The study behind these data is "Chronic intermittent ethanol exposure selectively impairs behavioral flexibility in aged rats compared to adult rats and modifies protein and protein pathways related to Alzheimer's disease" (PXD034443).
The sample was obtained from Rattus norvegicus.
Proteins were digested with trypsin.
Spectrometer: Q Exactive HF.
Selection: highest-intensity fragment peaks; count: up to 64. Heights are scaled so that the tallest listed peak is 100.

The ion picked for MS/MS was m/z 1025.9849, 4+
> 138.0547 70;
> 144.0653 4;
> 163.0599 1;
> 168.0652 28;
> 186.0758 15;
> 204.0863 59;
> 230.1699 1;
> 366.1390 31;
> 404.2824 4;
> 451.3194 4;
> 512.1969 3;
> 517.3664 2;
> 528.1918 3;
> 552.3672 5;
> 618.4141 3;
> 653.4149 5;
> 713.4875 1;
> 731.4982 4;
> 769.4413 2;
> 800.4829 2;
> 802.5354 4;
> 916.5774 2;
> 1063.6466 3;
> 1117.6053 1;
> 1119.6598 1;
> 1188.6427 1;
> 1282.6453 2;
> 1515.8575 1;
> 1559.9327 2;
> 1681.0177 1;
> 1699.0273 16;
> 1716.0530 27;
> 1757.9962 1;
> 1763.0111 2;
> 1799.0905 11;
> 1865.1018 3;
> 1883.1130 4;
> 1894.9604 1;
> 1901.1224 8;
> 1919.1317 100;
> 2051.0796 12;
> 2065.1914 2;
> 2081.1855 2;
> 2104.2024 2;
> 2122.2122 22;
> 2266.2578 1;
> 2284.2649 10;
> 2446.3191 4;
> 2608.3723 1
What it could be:
  (+304.21)-VLTLANFTTK(+304.21), glycosylated (about 2385 Da of glycan, composition uncertain) [90%]
Observed mass: 4099.910 Da
Fragment matches: {"oxonium HexNAc fragment": 138.0547, "oxonium HexNAc fragment": 144.0653, "oxonium HexNAc-2H2O": 168.0652, "oxonium HexNAc-H2O": 186.0758, "oxonium HexNAc": 204.0863, "oxonium HexHexNAc": 366.1390, "b1": 404.2824, "y1": 451.3194, "oxonium HexHexNAcFuc": 512.1969, "b2": 517.3664, "oxonium Hex2HexNAc": 528.1918, "y2": 552.3672, "b3": 618.4141, "y3": 653.4149, "b4-H2O": 713.4875, "b4": 731.4982, "y4": 800.4829, "b5": 802.5354, "b6": 916.5774, "b7": 1063.6466, "Y0": 1716.0530, "Y1": 1919.1317, "Y1+Fuc": 2065.1914, "Y2": 2122.2122, "Y3": 2284.2649, "Y4": 2446.3191, "Y5": 2608.3723}